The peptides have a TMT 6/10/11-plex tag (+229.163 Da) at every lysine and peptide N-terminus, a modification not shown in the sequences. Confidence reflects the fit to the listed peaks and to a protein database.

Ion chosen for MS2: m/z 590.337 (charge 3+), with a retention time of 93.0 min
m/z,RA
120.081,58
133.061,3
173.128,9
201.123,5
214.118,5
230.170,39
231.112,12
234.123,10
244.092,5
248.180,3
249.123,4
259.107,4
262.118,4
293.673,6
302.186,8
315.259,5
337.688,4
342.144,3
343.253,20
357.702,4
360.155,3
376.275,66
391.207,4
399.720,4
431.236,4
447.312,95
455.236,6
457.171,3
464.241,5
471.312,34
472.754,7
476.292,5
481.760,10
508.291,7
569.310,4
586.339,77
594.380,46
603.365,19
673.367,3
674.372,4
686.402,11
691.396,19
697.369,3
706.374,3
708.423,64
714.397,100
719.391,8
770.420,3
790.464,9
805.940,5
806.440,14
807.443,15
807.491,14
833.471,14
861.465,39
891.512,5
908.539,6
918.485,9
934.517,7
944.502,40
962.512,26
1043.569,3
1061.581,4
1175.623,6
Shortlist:
1. LQDQFTVNFAK (prob. 0.99)
Modifications: only the fixed ones
Formula: C76[13C]8H131N17[15N]2O22
Monoisotopic mass: 1767.9925 Da
Backbone bonds with an ion: 10 of 10
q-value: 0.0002
Species: Drosophila melanogaster
Neutral mass: 1767.989 Da
Fragment assignments: [(120.081, "imm F"), (173.128, "int. TV-CO"), (201.123, "int. TV"), (214.118, "int. VN"), (230.170, "cleaved tag"), (231.112, "int. FT-H2O"), (234.123, "int. NF-CO"), (244.092, "int. QD"), (249.123, "int. FT"), (262.118, "int. NF"), (315.259, "a1"), (343.253, "b1"), (376.275, "y1"), (447.312, "y2"), (471.312, "b2"), (569.310, "b3-NH3"), (586.339, "b3"), (594.380, "y3"), (686.402, "a4"), (691.396, "y4-NH3"), (697.369, "b4-NH3"), (708.423, "y4"), (714.397, "b4"), (790.464, "y5-NH3"), (807.491, "y5"), (833.471, "a5"), (861.465, "b5"), (891.512, "y6-NH3"), (908.539, "y6"), (934.517, "a6"), (944.502, "b6-H2O"), (962.512, "b6"), (1043.569, "b7-H2O"), (1061.581, "b7"), (1175.623, "b8")]

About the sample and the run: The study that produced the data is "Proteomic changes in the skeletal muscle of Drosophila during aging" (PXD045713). The sample material stems from Drosophila melanogaster. Sample details: run type: fraction series; strain: w1118; material: thorax (skeletal muscle), male; mixed conditions: age 1 week and 8 weeks; fraction: 2. The digestion used trypsin. Recorded with HCD fragmentation (instrument: Orbitrap Fusion).